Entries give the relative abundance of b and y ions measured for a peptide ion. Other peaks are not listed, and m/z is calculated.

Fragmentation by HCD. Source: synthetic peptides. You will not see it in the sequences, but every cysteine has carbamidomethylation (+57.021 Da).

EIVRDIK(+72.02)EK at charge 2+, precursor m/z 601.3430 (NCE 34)
(147.113,58) <y1>
(243.134,21) <b2>
(276.155,40) <y2>
(342.202,1) <b3>
(430.745,2) <y6++>
(463.769,4) <b7++>
(476.271,29) <y3>
(480.280,9) <y7++>
(498.303,10) <b4>
(536.822,22) <y8++>
(589.356,23) <y4>
(613.330,57) <b5>
(704.383,17) <y5>
(726.414,48) <b6>
(860.484,11) <y6>
(926.531,100) <b7>
(959.552,29) <y7>
(1055.573,94) <b8>

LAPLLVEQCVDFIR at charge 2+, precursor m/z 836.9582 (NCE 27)
(175.119,8) <y1>
(185.128,5) <b2>
(282.181,12) <b3>
(288.203,4) <y2>
(395.265,10) <b4>
(435.271,8) <y3>
(508.349,15) <b5>
(550.298,9) <y4>
(607.418,10) <b6>
(639.829,4) <y10++>
(649.367,5) <y5>
(744.898,100) <y12++>
(780.416,5) <y13++>
(809.397,14) <y6>
(937.456,21) <y7>
(1066.499,49) <y8>
(1165.567,44) <y9>
(1278.651,27) <y10>
(1391.735,3) <y11>
(1488.788,5) <y12>

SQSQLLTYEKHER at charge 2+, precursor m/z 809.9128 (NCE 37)
(175.119,22) <y1>
(216.098,100) <b2>
(303.130,17) <b3>
(304.162,9) <y2>
(441.220,14) <y3>
(544.273,6) <b5>
(569.315,27) <y4>
(698.358,14) <y5>
(861.421,32) <y6>
(962.469,64) <y7>
(1075.553,67) <y8>
(1188.637,37) <y9>
(1316.696,11) <y10>
(1403.728,22) <y11>

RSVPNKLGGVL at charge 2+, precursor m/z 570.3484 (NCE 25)
(132.102,2) <y1>
(231.170,5) <y2>
(244.140,3) <b2>
(288.192,2) <y3>
(341.703,2) <b6++>
(343.209,67) <b3>
(345.213,7) <y4>
(398.245,12) <b7++>
(426.756,8) <b8++>
(440.262,3) <b4>
(455.267,6) <b9++>
(458.297,7) <y5>
(504.801,100) <b10++>
(554.305,15) <b5>
(586.392,3) <y6>
(682.399,18) <b6>
(795.484,15) <b7>
(797.488,8) <y8>
(852.505,3) <b8>
(909.526,3) <b9>
(983.588,2) <y10>

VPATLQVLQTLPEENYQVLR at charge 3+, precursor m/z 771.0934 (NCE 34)
(175.119,8) <y1>
(197.128,1) <b2>
(268.166,1) <b3>
(288.203,3) <y2>
(387.271,3) <y3>
(482.297,2) <b5>
(515.330,4) <y4>
(574.291,16) <y9++>
(610.356,18) <b6>
(630.833,1) <y10++>
(678.393,4) <y5>
(709.424,24) <b7>
(745.386,1) <y12++>
(792.436,9) <y6>
(822.508,14) <b8>
(950.567,6) <b9>
(1022.557,1) <y17++>
(1050.521,11) <y8>
(1051.615,2) <b10>
(1147.574,100) <y9>
(1260.658,3) <y10>
(1361.706,3) <y11>
(1489.765,1) <y12>

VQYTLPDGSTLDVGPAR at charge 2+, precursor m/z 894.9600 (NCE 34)
(175.119,6) <y1>
(228.134,30) <b2>
(343.209,1) <y3>
(391.198,5) <b3>
(400.230,7) <y4>
(492.245,4) <b4>
(499.299,22) <y5>
(592.799,3) <y12++>
(605.329,2) <b5>
(614.326,2) <y6>
(828.457,2) <y8>
(972.511,22) <y10>
(1087.538,5) <y11>
(1184.591,100) <y12>
(1297.675,7) <y13>
(1398.722,8) <y14>
(1561.786,9) <y15>

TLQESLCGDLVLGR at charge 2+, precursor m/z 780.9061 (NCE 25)
(175.119,4) <y1>
(215.139,20) <b2>
(232.140,38) <y2>
(343.198,23) <b3>
(345.224,46) <y3>
(444.293,17) <y4>
(445.232,3) <y8++>
(472.240,17) <b4>
(557.377,14) <y5>
(559.272,9) <b5>
(673.840,70) <y12++>
(729.425,54) <y7>
(832.387,6) <b7>
(889.456,100) <y8>
(1002.540,42) <y9>
(1004.435,3) <b9>
(1089.572,77) <y10>
(1117.519,7) <b10>
(1216.588,9) <b11>
(1218.615,72) <y11>
(1329.672,14) <b12>
(1346.673,27) <y12>

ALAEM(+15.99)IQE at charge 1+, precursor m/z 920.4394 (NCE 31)
(185.128,16) <b2>
(256.166,20) <b3>
(276.119,26) <y2>
(385.208,42) <b4>
(389.203,26) <y3>
(532.244,100) <b5>
(536.238,16) <y4>
(645.328,32) <b6>
(773.386,13) <b7>

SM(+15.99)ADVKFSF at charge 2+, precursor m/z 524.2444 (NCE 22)
(166.086,26) <y1>
(235.075,63) <b2>
(253.118,19) <y2>
(306.112,15) <b3>
(400.187,4) <y3>
(421.139,11) <b4>
(441.705,15) <b8++>
(480.728,15) <y8++>
(520.207,15) <b5>
(528.282,19) <y4>
(627.350,15) <y5>
(742.377,26) <y6>
(795.371,15) <b7>
(813.414,100) <y7>
(882.403,19) <b8>

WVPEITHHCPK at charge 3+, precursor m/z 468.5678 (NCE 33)
(147.113,19) <y1>
(244.166,54) <y2>
(271.131,5) <y4++>
(286.155,23) <b2>
(339.661,12) <y5++>
(383.208,19) <b3>
(390.185,13) <y6++>
(404.196,39) <y3>
(446.727,22) <y7++>
(511.248,19) <y8++>
(512.250,4) <b4>
(541.255,43) <y4>
(559.774,100) <y9++>
(609.308,4) <y10++>
(625.334,7) <b5>
(678.314,27) <y5>
(779.362,46) <y6>
(892.446,41) <y7>
(1021.488,23) <y8>